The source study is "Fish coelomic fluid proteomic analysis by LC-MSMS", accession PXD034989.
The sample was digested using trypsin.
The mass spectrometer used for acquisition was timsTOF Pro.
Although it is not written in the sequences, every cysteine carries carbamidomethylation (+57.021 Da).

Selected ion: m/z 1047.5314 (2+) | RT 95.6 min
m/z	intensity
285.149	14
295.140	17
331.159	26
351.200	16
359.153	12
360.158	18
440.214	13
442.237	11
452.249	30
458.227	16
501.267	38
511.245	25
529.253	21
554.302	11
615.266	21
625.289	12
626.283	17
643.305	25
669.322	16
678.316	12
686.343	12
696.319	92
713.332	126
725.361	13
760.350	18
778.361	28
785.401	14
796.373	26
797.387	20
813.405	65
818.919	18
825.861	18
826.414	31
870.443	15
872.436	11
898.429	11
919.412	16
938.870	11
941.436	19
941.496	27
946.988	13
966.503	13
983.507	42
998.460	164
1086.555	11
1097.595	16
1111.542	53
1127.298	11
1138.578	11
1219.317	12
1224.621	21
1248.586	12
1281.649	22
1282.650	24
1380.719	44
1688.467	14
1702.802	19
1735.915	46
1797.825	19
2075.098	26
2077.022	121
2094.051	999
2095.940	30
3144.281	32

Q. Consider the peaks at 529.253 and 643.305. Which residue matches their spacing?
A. The residue matching the gap of 114.052 is asparagine (N), residue mass 114.043.

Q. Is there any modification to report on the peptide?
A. No, nothing to report.

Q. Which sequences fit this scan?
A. SDGVVANAVGLIGDLCTTFGK
Match confidence: 0.99

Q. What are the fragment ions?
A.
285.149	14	n/a
295.140	17	n/a
331.159	26	a4
351.200	16	y3
359.153	12	b4
360.158	18	n/a
440.214	13	b5-H2O
442.237	11	n/a
452.249	30	y4
458.227	16	b5
501.267	38	a6
511.245	25	b6-H2O
529.253	21	b6
554.302	11	n/a
615.266	21	n/a
625.289	12	b7-H2O
626.283	17	b7-NH3
643.305	25	b7
669.322	16	n/a
678.316	12	n/a
686.343	12	n/a
696.319	92	b8-H2O
713.332	126	y6
725.361	13	n/a
760.350	18	n/a
778.361	28	n/a
785.401	14	n/a
796.373	26	b9-NH3
797.387	20	n/a
813.405	65	b9
818.919	18	y16²⁺
825.861	18	n/a
826.414	31	y7
870.443	15	b10
872.436	11	n/a
898.429	11	n/a
919.412	16	n/a
938.870	11	n/a
941.436	19	y8
941.496	27	n/a
946.988	13	n/a
966.503	13	b11-NH3
983.507	42	b11
998.460	164	y9
1086.555	11	n/a
1097.595	16	n/a
1111.542	53	y10
1127.298	11	n/a
1138.578	11	n/a
1219.317	12	n/a
1224.621	21	y11
1248.586	12	n/a
1281.649	22	y12
1282.650	24	y12 13C
1380.719	44	y13
1688.467	14	n/a
1702.802	19	n/a
1735.915	46	y17
1797.825	19	n/a
2075.098	26	n/a
2077.022	121	n/a
2094.051	999	precursor
2095.940	30	n/a
3144.281	32	n/a

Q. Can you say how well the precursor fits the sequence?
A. Compared with the calculated m/z (1047.5304), the error amounts to +0.9 ppm.

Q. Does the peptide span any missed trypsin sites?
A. No missed cleavages.

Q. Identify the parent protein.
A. Importin subunit beta-1 (kpnb1, A0A6P6RG40, Carassius auratus), residues 811 to 831 (not unique: other genes encoding it, 8).